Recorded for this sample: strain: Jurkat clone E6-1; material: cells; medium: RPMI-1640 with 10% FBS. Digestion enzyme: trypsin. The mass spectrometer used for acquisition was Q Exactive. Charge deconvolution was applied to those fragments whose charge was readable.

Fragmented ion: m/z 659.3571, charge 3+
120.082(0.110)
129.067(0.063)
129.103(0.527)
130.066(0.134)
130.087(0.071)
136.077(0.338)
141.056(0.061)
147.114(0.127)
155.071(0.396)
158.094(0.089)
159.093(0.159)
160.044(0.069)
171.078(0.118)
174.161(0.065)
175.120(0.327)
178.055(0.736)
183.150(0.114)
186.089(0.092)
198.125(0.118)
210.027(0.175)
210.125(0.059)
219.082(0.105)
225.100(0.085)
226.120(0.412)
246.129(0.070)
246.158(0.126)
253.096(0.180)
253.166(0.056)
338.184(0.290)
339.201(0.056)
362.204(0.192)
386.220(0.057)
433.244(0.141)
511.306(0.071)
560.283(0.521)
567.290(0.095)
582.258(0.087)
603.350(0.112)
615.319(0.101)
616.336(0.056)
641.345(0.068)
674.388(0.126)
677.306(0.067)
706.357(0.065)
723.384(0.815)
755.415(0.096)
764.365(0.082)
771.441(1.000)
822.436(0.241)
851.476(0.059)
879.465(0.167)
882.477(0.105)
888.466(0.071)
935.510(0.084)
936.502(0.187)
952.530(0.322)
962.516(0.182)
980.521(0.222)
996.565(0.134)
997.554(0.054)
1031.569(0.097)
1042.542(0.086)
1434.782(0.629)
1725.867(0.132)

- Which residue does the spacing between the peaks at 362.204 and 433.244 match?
  Gap of 71.040 observed, consistent with residue mass 71.037 for alanine (A).

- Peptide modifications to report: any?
  No modification to report.

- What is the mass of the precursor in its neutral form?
  (m/z − 1.00728) × 3 = 1975.049 Da.

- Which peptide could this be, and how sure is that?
  RPLSGPDVGTPQPAGLASGAK
Probability correct: 0.99

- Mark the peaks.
  147.114 = y1; 362.204 = y4; 433.244 = y5; 603.350 = y7; 674.388 = y8; 771.441 = y9; 386.220 = y9^2; 996.565 = y11; 511.306 = b5; 723.384 = b7; 879.465 = b9; 980.521 = b10; 129.103 = y1-H2O; 130.087 = y1-NH3; 882.477 = y10-NH3; 175.120 = b3-H2O^2; 706.357 = b7-NH3; 962.516 = b10-H2O; 851.476 = a9; 952.530 = a10; 226.120 = internal PAG

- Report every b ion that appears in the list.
  b5, b7, b9 and b10.

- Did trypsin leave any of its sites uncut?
  No missed cleavages.

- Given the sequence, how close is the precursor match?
  The error is +0.4 ppm, given a calculated m/z of 659.3568.